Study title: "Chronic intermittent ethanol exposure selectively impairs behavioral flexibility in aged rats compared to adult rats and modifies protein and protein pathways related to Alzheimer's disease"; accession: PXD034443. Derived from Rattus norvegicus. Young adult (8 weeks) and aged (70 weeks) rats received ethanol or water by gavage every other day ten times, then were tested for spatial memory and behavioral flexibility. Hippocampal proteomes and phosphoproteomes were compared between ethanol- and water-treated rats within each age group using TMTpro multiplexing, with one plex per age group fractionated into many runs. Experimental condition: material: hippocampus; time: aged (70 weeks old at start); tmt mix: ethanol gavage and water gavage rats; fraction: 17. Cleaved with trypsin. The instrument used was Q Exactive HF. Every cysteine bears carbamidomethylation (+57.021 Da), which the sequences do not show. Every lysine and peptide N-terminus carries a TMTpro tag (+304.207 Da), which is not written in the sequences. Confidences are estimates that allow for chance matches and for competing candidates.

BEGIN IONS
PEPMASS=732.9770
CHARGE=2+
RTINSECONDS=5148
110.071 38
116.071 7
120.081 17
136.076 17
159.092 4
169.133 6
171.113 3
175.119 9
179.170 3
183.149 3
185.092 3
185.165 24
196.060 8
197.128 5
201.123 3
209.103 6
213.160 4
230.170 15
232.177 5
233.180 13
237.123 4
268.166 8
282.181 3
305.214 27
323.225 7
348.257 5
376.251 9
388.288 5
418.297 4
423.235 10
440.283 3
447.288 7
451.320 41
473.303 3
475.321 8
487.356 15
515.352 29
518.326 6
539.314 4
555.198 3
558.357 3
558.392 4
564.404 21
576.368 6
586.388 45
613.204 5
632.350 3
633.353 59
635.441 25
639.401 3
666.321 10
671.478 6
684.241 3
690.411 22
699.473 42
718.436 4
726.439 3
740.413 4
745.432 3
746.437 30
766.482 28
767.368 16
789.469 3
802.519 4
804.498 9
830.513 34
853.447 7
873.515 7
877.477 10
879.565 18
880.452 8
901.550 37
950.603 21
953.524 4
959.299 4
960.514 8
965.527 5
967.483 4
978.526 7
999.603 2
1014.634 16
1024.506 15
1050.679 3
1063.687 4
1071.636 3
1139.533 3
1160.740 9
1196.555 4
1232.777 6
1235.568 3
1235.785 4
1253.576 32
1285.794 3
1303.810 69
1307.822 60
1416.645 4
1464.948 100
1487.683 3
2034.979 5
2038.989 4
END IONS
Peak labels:
| m/z | ion |
|---|---|
| 451.320 | y1 +K |
| 564.404 | y2 +L |
| 635.441 | y3 +A |
| 766.482 | y4 +M |
| 879.565 | y5 +L |
| 440.283 | y5^2+ |
| 950.603 | y6 +A |
| 1063.687 | y7 +I |
| 515.352 | b2 +PI |
| 586.388 | b3 +A |
| 699.473 | b4 +L |
| 830.513 | b5 +M |
| 901.550 | b6 +A |
| 1014.634 | b7 +L |
| 487.356 | a2 |
| 558.392 | a3 |
| 671.478 | a4 |
| 802.519 | a5 |
| 1464.948 | parent |
| 305.214 | intact tag |
Possible peptides: {"PIALMALK": 0.99}
Modified residues: only the fixed ones
Chemical formula: C56[13C]14H123N11[15N]4O15S
Calculated monoisotopic mass: 1463.9395 Da
Mass error: -0.0 ppm
Explained intensity: 41%
Backbone bonds with an ion: 7 of 7
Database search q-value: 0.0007
Measured neutral mass: 1463.939 Da
Order not fixed by the main ion series: none